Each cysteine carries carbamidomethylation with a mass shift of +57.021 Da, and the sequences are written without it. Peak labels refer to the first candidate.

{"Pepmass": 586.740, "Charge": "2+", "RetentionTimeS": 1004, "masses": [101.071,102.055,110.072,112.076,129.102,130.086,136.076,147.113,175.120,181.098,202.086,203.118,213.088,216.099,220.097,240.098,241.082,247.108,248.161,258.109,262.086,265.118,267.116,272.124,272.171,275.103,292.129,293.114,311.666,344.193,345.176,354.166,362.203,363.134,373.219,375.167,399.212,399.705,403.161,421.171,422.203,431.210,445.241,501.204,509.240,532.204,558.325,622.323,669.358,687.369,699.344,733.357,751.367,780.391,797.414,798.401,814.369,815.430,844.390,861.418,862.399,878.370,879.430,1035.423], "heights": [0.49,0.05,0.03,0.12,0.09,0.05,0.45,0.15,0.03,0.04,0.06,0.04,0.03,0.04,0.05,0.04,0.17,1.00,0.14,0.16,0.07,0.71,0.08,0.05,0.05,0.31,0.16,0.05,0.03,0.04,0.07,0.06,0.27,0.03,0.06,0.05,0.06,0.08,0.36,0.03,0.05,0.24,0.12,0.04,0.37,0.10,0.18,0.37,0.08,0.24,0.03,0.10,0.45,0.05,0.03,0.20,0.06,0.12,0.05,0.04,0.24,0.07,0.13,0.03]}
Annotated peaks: y1 at 175.120; y2 at 272.171; y3 at 373.219; y7 at 878.370; y6-CH4SO at 699.344; y7-CH4SO at 814.369; a2 at 267.116; imm Q at 101.071
Likeliest peptide: M[Oxidation]FDQM[Oxidation]DTPR (probable)
Modifications: oxidation on M1 and oxidation on M5; Intensity explained: 9%; Backbone bonds with an ion: 4 of 8; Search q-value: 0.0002; Protein match: Cyclopropane mycolic acid synthase 3 (pcaA, P9WPB3); Precursor neutral mass: 1171.465 Da; Order taken from the database: M1-F2, D3-D6

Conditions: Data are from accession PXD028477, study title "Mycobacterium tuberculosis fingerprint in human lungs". Species in the dataset: Homo sapiens and Mycobacterium tuberculosis H37Rv. The sample: material: exhaled breath condensate; extract: total protein, trypsin digest. Peptides were produced with trypsin as the protease. The instrument used was Q Exactive HF-X.